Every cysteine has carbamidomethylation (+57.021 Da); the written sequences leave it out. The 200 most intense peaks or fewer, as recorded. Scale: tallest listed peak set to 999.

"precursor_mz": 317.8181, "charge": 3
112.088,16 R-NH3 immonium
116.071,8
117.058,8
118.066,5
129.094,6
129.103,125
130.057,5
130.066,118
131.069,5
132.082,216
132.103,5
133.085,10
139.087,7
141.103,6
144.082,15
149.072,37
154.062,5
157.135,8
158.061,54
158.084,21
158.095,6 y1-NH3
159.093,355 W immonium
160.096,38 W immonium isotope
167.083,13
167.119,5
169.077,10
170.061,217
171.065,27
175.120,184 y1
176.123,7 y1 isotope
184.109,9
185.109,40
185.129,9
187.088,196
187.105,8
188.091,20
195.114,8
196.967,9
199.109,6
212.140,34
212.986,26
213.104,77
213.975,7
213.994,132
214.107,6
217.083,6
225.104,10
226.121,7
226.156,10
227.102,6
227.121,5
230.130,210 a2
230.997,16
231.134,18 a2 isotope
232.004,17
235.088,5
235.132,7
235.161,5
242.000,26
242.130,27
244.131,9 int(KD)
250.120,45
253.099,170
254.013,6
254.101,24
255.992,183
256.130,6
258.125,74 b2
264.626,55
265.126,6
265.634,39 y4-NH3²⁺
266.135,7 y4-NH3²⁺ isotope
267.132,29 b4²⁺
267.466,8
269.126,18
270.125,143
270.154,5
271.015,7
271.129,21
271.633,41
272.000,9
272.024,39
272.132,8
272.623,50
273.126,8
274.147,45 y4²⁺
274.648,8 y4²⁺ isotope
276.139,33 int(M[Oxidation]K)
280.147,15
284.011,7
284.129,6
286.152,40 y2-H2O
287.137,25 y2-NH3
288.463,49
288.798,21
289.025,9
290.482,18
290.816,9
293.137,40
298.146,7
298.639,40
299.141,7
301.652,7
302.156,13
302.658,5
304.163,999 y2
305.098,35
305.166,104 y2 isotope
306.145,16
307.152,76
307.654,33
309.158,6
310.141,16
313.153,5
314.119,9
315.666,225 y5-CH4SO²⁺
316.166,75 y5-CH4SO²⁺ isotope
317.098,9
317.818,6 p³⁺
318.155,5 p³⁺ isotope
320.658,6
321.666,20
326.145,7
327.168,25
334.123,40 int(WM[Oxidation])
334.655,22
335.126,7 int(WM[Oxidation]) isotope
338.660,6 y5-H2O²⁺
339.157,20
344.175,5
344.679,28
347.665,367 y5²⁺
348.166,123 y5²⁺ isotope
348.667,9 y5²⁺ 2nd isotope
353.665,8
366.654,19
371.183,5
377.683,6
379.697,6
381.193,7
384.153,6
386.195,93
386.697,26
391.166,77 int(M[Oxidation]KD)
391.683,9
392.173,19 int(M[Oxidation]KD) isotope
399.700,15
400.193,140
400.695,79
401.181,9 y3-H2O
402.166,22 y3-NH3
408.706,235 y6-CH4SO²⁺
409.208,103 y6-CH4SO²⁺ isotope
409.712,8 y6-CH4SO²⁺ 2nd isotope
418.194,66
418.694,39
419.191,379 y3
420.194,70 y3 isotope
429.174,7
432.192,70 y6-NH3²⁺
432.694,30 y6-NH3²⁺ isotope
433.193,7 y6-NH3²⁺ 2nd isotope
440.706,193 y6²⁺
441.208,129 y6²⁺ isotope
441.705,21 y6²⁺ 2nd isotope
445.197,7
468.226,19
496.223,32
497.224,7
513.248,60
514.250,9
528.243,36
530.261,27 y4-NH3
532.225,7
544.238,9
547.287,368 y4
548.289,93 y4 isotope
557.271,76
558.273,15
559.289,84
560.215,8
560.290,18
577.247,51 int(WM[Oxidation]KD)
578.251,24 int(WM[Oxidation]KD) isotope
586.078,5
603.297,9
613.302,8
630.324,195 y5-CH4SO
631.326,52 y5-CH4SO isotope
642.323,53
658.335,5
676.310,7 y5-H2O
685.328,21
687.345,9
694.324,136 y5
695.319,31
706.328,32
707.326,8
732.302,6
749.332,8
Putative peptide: AWM[Oxidation]KDER - secure
PTMs: oxidation on M3
Backbone bonds with an ion: 6 of 6
Protein match: Aldehyde dehydrogenase family 3 member B1 (ALDH3B1, P43353)
Location: 80-86
Neutral mass: 950.432 Da
Order not fixed by the main ion series: none

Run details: In terms of species, the sample is from Homo sapiens. Digested with trypsin. Spectra were acquired by HCD fragmentation.